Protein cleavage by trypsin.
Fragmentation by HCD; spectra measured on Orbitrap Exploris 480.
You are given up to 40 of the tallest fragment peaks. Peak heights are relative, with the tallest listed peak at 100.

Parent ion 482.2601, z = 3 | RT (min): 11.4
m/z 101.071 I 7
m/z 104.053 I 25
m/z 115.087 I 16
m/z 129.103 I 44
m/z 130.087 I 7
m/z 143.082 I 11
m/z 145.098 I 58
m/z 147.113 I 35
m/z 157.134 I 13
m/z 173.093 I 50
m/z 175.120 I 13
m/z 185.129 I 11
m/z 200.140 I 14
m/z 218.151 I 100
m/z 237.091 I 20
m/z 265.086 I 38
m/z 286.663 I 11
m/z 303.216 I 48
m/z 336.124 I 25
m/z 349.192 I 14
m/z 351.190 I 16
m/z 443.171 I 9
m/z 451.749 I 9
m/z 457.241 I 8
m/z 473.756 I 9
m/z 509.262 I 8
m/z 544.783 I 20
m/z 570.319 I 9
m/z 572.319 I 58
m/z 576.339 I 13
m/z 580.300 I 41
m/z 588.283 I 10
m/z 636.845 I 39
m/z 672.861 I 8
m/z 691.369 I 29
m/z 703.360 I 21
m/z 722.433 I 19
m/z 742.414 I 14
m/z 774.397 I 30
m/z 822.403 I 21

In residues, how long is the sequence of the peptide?
A total of 14 residues.

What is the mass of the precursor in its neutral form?
1443.758 Da, obtained as 3 × (m/z − 1.00728).

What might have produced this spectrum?
TALAADKAMPGDKR - very high, 99%

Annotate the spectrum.
mz,ion
104.053,M immonium
115.087,AA-CO internal
143.082,AA internal
145.098,a2+
157.134,AL-CO internal
173.093,b2+
175.120,y1+
185.129,AL internal
200.140,KA internal
286.663,y5++
303.216,y2+
451.749,y8++
509.262,y9++
544.783,y10++
572.319,y5+
580.300,y11++
636.845,y12++
703.360,y6+
742.414,b8+
774.397,y7+

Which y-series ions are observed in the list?
y1, y2, y5, y6, y7, y8, y9, y10, y11 and y12.

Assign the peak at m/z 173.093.
m/z 173.093 corresponds to b2+, i.e. the first 2 residues (TA), charge 1+.

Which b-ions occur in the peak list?
b2 and b8.

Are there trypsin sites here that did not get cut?
Missed sites: 2, after K7 and K13.